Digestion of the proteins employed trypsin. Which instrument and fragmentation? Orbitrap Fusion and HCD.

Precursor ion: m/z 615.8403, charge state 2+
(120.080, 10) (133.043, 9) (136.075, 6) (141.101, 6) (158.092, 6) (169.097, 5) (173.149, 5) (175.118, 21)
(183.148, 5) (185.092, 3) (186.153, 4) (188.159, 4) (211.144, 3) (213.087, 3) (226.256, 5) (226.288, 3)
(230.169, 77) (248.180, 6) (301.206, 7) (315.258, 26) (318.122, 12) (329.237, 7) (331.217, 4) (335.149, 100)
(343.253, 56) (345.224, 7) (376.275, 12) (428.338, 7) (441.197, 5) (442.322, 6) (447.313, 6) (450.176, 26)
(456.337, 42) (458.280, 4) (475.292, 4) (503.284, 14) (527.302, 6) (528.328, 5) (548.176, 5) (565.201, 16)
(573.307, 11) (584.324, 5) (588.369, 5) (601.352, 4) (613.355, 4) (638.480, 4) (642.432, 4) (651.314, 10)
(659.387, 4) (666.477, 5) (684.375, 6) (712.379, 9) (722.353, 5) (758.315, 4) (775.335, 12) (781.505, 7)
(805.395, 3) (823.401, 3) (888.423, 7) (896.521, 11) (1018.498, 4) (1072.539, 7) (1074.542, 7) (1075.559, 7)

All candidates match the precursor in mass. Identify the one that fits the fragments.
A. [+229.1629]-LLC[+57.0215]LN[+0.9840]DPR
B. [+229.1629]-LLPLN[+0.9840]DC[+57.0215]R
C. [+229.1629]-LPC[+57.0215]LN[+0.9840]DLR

[+229.1629]-LLPLN[+0.9840]DC[+57.0215]R, choice B.

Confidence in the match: 99%
Annotation:
175.118	y1
335.149	y2
450.176	y3
565.201	y4
775.335	y6
888.423	y7
343.253	b1
456.337	b2
666.477	b4
781.505	b5
896.521	b6
158.092	y1-NH3
318.122	y2-NH3
548.176	y4-NH3
758.315	y6-NH3
315.258	a1
428.338	a2
638.480	a4
183.148	internal-LP-CO
211.144	internal-LP
441.197	internal-PLN[+0.9840]D
133.043	immonium C(cam)
230.169	cleaved tag